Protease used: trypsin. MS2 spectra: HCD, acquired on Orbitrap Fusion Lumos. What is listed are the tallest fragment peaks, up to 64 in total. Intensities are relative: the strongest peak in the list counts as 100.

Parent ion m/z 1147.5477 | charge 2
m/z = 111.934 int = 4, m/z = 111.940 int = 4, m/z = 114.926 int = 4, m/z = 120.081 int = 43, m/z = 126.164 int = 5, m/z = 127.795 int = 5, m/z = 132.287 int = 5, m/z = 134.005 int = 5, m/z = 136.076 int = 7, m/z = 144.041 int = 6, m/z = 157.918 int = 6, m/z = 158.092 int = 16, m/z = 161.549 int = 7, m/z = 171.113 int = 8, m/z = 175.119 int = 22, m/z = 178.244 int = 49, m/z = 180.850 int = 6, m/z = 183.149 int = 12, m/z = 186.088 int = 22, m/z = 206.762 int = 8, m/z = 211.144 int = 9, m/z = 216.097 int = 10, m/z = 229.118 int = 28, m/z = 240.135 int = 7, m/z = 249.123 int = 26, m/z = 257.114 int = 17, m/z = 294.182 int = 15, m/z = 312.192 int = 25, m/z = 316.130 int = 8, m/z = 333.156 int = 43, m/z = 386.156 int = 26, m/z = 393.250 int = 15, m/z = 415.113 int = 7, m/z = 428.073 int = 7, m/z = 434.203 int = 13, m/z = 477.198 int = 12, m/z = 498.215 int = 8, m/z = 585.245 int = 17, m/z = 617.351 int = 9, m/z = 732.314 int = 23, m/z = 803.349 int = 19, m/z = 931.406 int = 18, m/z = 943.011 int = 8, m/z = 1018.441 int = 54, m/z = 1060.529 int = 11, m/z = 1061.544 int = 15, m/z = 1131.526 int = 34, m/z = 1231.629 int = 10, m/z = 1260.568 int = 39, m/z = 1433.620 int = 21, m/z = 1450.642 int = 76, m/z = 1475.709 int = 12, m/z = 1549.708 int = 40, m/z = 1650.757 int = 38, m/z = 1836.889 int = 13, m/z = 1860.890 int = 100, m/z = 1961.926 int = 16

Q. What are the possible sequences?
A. NAFTPLTVW[Trp->Kynurenin]EISQAFSYC[Carbamidomethyl]R
P(correct): 90%

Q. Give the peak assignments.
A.
120.081 imm F
136.076 imm Y
158.092 a2
175.119 y1
183.149 PL-CO internal
186.088 b2
211.144 PL internal
216.097 SQ internal
249.123 FT internal
294.182 TPL-H2O internal
312.192 TPL internal
316.130 b3-NH3
333.156 b3
434.203 b4
498.215 y3
585.245 y4
732.314 y5
803.349 y6
931.406 y7
1018.441 y8
1131.526 y9
1260.568 y10
1433.620 y11-NH3
1450.642 y11
1549.708 y12
1650.757 y13
1860.890 y15
1961.926 y16

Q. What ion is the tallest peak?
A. m/z 1860.890 is due to y15, that is, the last 15 residues (PLTVWEISQAFSYCR), charge 1+.